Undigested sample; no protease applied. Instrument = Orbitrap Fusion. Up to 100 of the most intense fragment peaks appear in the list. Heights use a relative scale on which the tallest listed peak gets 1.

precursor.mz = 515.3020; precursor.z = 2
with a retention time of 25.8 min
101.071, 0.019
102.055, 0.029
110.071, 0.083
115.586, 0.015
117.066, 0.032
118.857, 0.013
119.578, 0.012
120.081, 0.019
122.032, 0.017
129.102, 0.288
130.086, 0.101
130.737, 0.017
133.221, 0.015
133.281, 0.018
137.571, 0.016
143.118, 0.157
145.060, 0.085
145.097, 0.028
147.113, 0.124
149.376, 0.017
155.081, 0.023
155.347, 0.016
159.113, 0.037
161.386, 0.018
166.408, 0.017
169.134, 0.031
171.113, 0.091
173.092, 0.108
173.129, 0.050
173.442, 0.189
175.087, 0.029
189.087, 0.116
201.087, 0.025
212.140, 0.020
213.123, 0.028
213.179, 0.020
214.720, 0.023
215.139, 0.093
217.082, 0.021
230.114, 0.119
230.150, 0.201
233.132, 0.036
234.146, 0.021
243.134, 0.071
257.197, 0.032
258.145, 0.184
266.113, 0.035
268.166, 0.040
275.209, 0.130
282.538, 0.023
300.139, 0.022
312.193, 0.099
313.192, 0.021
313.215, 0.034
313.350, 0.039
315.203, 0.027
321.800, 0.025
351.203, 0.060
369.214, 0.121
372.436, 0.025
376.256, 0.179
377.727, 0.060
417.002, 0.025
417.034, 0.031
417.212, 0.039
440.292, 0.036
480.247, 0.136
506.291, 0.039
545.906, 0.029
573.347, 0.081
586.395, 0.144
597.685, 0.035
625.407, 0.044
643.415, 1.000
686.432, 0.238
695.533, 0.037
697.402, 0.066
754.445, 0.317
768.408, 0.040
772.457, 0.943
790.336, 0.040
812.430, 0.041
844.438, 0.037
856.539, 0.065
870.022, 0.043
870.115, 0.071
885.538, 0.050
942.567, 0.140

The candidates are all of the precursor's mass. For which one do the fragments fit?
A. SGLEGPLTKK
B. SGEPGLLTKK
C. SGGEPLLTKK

It's A: SGLEGPLTKK. Matched ions (b and y): 10 for A, 6 for B and 6 for C.

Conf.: secure
Explained peaks: {"102.055": "immonium E", "117.066": "a2", "129.102": "y1-H2O", "130.086": "y1-NH3", "143.118": "internal GL-CO", "145.060": "b2", "147.113": "y1", "155.081": "internal GP", "171.113": "internal GL", "215.139": "internal LT", "230.150": "a3", "243.134": "internal LE", "257.197": "y2-H2O", "258.145": "b3", "268.166": "internal GPL", "275.209": "y2", "312.193": "internal PLT", "369.214": "internal GPLT", "376.256": "y3", "377.727": "y7-H2O^2", "506.291": "precursor-H2O^2", "586.395": "y5", "625.407": "y6-H2O", "643.415": "y6", "754.445": "y7-H2O", "772.457": "y7", "885.538": "y8", "942.567": "y9"}